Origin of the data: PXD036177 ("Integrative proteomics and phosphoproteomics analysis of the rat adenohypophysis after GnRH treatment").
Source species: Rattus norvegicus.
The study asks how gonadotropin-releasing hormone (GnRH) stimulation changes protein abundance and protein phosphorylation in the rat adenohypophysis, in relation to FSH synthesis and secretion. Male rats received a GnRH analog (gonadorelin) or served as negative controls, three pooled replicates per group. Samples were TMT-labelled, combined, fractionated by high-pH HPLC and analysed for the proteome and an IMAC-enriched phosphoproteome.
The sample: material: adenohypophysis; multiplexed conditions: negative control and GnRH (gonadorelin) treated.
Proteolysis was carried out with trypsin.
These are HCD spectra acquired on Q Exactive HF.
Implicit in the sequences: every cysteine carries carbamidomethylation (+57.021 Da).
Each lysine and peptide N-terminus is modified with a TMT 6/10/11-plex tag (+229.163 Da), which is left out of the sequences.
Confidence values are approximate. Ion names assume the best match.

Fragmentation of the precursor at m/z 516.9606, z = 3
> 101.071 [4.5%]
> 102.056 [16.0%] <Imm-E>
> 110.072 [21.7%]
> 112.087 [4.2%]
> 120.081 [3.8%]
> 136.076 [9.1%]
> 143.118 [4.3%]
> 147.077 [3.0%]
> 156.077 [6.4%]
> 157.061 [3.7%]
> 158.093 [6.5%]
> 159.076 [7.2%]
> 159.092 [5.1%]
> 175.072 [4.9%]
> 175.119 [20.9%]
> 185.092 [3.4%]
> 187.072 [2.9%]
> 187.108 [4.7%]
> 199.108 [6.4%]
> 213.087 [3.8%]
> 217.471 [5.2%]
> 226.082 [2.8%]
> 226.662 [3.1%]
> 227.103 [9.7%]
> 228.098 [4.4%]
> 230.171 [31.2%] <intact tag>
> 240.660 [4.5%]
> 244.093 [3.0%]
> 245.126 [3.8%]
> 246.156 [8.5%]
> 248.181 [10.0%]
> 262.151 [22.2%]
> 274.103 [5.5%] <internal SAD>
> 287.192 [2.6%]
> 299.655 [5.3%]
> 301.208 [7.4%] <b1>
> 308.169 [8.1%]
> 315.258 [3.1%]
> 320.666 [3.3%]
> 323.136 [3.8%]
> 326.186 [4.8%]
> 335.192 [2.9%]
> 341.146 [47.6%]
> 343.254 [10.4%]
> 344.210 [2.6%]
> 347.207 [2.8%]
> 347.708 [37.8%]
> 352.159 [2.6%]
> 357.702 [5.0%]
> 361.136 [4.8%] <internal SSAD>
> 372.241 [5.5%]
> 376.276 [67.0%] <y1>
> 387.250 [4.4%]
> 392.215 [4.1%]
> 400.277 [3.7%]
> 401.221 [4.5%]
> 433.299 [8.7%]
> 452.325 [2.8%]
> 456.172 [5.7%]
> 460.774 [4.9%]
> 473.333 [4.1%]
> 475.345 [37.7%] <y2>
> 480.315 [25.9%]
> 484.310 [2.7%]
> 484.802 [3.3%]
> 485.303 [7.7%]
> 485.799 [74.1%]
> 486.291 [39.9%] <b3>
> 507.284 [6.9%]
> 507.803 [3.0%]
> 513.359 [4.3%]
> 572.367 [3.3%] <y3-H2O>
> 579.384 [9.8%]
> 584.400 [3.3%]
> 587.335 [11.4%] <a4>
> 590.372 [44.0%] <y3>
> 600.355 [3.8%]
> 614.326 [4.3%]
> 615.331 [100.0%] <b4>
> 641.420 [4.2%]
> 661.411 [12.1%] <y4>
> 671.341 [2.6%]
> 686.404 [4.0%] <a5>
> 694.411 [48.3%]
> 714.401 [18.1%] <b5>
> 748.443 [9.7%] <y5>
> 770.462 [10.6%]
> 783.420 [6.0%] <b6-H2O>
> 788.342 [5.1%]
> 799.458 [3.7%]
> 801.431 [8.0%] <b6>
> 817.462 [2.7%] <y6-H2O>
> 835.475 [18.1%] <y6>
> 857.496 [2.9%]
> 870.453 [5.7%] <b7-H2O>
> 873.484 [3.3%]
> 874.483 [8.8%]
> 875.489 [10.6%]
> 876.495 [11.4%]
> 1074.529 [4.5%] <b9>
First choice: AANEVSSADVK - confident
Elemental formula: C60[13C]8H115N15[15N]2O23
Calculated mass: 1547.8561 Da
Precursor error: +2.5 ppm
Measured neutral mass: 1547.860 Da